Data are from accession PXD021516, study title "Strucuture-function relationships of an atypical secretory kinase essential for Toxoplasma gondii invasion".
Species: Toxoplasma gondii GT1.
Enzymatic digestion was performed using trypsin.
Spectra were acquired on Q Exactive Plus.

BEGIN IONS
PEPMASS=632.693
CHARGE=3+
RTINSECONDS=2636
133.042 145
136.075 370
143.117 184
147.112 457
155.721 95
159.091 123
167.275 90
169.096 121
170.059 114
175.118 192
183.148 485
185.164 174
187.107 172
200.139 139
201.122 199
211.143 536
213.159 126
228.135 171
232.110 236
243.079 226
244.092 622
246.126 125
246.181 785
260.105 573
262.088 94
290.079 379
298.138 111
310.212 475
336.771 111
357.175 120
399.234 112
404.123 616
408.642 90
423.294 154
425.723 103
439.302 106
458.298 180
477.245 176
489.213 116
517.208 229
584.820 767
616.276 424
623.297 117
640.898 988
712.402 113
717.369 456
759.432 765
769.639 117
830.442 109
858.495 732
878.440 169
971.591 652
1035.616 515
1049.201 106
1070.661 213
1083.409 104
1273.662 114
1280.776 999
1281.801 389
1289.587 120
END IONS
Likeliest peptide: VC[Carbamidomethyl]ENIPIVLVGNKVDVK
ID confidence: secure
Modified residues: carbamidomethylation on C2
Formula: C84H146N22O25S
Backbone bonds with an ion: 8 of 16
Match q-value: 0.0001
Protein match: GTP-binding nuclear protein (TGGT1_248340, S7V0L0)
Residues: 125-141
Organism: Toxoplasma gondii
Order taken from the database: V1-C2, E3-I5, P6-I7, G11-D15
Explained peaks: 147.112 y1; 246.181 y2; 759.432 y7; 858.495 y8; 971.591 y9; 1070.661 y10; 1280.776 y12; 640.898 y12²⁺; 260.105 b2; 616.276 b5; 232.110 a2; 310.212 PIV internal; 357.175 ENI internal; 399.234 VGNK internal; 404.123 C[Carbamidomethyl]EN internal; 423.294 IPIV internal; 517.208 C[Carbamidomethyl]ENI internal; 133.042 immonium C(cam)